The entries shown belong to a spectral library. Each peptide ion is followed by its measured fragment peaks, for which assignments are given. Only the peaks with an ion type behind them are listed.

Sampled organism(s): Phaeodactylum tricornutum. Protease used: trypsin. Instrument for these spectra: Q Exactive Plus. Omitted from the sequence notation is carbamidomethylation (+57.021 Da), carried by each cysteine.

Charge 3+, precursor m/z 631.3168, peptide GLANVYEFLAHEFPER
136.075, 52 (imm(Y))
143.117, 100 (a2)
157.133, 6 (int(LA-CO))
171.112, 49 (b2)
175.118, 25 (y1)
185.127, 7 (int(LA))
186.086, 41 (int(AN))
186.122, 17 (int(NV-CO))
214.117, 11 (int(NV))
233.163, 5 (int(FL-CO))
235.143, 8 (int(VY-CO))
242.148, 13 (b3)
261.157, 6 (int(FL))
263.138, 7 (int(VY))
265.116, 11 (int(YE-CO))
277.117, 5 (int(EF))
285.154, 12 (int(ANV))
293.111, 27 (int(YE))
339.165, 5 (y5^2)
384.189, 6 (y3-NH3)
401.212, 21 (y3)
407.694, 21 (y6^2)
438.232, 6 (b5-NH3)
440.177, 14 (int(YEF))
443.213, 9 (y7^2)
499.753, 6 (y8^2)
548.278, 36 (y4)
573.290, 21 (y9^2)
628.805, 8 (y10-H2O^2)
637.807, 10 (y10^2)
677.320, 29 (y5)
719.339, 21 (y11^2)
768.873, 6 (y12^2)
814.378, 45 (y6)
885.417, 48 (y7)
998.500, 22 (y8)
1145.570, 25 (y9)
1274.600, 15 (y10)
1437.667, 16 (y11)
Confidence in the match: firm, 99%

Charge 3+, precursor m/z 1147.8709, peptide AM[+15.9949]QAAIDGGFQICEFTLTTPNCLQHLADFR
271.140, 12 (int(QAA))
283.139, 24 (b3-CH4SO)
290.077, 9 (int(CE))
322.186, 100 (y2)
347.137, 61 (b3)
390.176, 10 (a4)
418.174, 43 (b4)
425.213, 7 (b5-CH4SO)
437.213, 8 (y3)
472.189, 9 (b5-NH3)
489.214, 27 (b5)
508.250, 13 (y4)
538.297, 7 (b6-CH4SO)
602.288, 8 (b6)
621.329, 9 (y5)
685.828, 8 (y11^2)
686.325, 13 (y11^2 iso1)
736.352, 9 (y12^2)
758.391, 37 (y6)
1159.567, 8 (y9)
1353.640, 10 (y11-NH3)
1370.661, 81 (y11)
1371.664, 100 (y11 iso1)
1471.711, 25 (y12)
1572.755, 36 (y13)
1573.758, 47 (y13 iso1)
1685.834, 20 (y14)
1686.835, 25 (y14 iso1)
1786.884, 19 (y15)
Confidence in the match: firm, 99%

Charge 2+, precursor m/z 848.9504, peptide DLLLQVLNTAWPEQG
159.090, 12 (imm(W))
186.086, 48 (y2-H2O)
187.070, 35 (y2-NH3)
199.107, 23 (int(PE-CO))
201.122, 29 (a2)
204.096, 51 (y2)
227.100, 39 (int(PE))
229.117, 50 (b2)
341.216, 8 (int(LQV))
342.201, 37 (b3)
355.157, 37 (int(PEQ))
355.230, 7 (int(LLQ))
412.186, 6 (y4-H2O)
413.169, 20 (y4-NH3)
430.191, 100 (y4)
455.285, 7 (b4)
583.341, 6 (b5)
682.407, 8 (b6)
Confidence in the match: firm, 99%